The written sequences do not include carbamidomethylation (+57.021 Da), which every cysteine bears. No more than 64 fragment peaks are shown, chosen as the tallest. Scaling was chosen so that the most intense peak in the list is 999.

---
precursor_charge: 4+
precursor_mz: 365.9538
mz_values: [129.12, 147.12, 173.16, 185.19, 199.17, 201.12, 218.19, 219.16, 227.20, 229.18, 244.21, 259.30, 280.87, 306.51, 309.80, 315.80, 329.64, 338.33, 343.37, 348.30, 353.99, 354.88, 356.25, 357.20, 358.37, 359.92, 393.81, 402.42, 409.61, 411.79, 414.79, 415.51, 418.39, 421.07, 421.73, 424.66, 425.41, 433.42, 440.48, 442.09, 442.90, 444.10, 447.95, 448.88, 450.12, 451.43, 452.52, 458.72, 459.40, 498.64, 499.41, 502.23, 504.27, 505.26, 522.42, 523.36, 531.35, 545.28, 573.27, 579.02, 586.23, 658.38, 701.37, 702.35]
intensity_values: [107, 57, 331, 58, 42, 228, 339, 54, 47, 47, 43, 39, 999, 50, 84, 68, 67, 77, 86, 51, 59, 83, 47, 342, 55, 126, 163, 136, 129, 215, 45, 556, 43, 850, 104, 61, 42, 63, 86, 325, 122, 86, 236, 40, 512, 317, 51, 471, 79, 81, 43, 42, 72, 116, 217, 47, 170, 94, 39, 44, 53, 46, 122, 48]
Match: SLKSELQDVKDAK (confidence 99%)
Mods: none
Monoisotopic mass: 1459.7882 Da
Intensity explained: 48%
Bonds covered: 7 of 12
Observed mass: 1459.786 Da
Labelled peaks: 129.12: y(1)-H2O | 147.12: y(1) | 173.16: a(2) | 201.12: b(2) | 218.19: y(2) | 280.87: y(5)²⁺ | 338.33: y(6)²⁺ | 402.42: y(7)²⁺ | 415.51: b(11)³⁺ | 421.07: y(11)³⁺ | 451.43: b(8)²⁺ | 458.72: y(8)²⁺ or y(12)³⁺ | 545.28: b(5)

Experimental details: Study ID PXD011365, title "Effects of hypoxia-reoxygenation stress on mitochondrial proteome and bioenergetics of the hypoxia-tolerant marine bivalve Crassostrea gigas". Source organism: Magallana gigas. Cleavage enzyme: trypsin. MS2 resolution: low (0.5 m/z tolerance).